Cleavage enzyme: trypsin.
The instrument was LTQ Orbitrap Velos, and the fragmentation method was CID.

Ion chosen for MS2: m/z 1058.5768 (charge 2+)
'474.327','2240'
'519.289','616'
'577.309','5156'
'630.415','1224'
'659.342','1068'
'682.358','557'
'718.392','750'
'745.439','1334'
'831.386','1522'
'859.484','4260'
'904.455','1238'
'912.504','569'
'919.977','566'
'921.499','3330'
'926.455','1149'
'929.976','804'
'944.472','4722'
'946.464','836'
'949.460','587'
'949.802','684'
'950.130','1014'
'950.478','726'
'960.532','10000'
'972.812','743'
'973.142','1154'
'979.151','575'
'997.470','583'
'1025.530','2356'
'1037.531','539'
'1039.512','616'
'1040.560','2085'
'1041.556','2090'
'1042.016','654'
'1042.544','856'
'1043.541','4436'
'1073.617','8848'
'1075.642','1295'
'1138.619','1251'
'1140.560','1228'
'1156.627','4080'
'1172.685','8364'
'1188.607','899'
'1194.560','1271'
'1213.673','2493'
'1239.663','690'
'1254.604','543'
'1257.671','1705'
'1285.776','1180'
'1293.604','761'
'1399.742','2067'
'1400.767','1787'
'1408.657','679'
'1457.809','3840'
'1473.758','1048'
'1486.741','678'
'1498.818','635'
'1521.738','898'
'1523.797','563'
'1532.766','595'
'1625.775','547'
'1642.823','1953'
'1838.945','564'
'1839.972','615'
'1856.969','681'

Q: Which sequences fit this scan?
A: MLVDSLGDIVITNDGVTILK
Certainty: firm, 99%

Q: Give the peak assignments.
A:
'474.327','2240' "y4"
'519.289','616' "?"
'577.309','5156' "?"
'630.415','1224' "y6"
'659.342','1068' "b6"
'682.358','557' "?"
'718.392','750' "?"
'745.439','1334' "y7"
'831.386','1522' "b8"
'859.484','4260' "y8"
'904.455','1238' "?"
'912.504','569' "?"
'919.977','566' "?"
'921.499','3330' "?"
'926.455','1149' "b9-H2O"
'929.976','804' "?"
'944.472','4722' "b9"
'946.464','836' "?"
'949.460','587' "?"
'949.802','684' "?"
'950.130','1014' "?"
'950.478','726' "?"
'960.532','10000' "y9"
'972.812','743' "?"
'973.142','1154' "?"
'979.151','575' "?"
'997.470','583' "?"
'1025.530','2356' "b10-H2O"
'1037.531','539' "?"
'1039.512','616' "?"
'1040.560','2085' "?"
'1041.556','2090' "?"
'1042.016','654' "?"
'1042.544','856' "?"
'1043.541','4436' "b10"
'1073.617','8848' "y10"
'1075.642','1295' "?"
'1138.619','1251' "b11-H2O"
'1140.560','1228' "?"
'1156.627','4080' "b11"
'1172.685','8364' "y11"
'1188.607','899' "?"
'1194.560','1271' "?"
'1213.673','2493' "?"
'1239.663','690' "b12-H2O"
'1254.604','543' "?"
'1257.671','1705' "b12"
'1285.776','1180' "y12"
'1293.604','761' "?"
'1399.742','2067' "?"
'1400.767','1787' "?"
'1408.657','679' "?"
'1457.809','3840' "y14"
'1473.758','1048' "?"
'1486.741','678' "b14"
'1498.818','635' "?"
'1521.738','898' "?"
'1523.797','563' "?"
'1532.766','595' "?"
'1625.775','547' "?"
'1642.823','1953' "b16"
'1838.945','564' "b18-H2O"
'1839.972','615' "?"
'1856.969','681' "b18"

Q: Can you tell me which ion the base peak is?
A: The peak at m/z 960.532 is y9: the last 9 residues (TNDGVTILK), charge 1+.

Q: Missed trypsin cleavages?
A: None were missed.

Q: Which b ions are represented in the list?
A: b6, b8, b9, b10, b11, b12, b14, b16 and b18.

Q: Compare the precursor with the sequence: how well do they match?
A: Error -5.0 ppm vs. calculated m/z 1058.5821.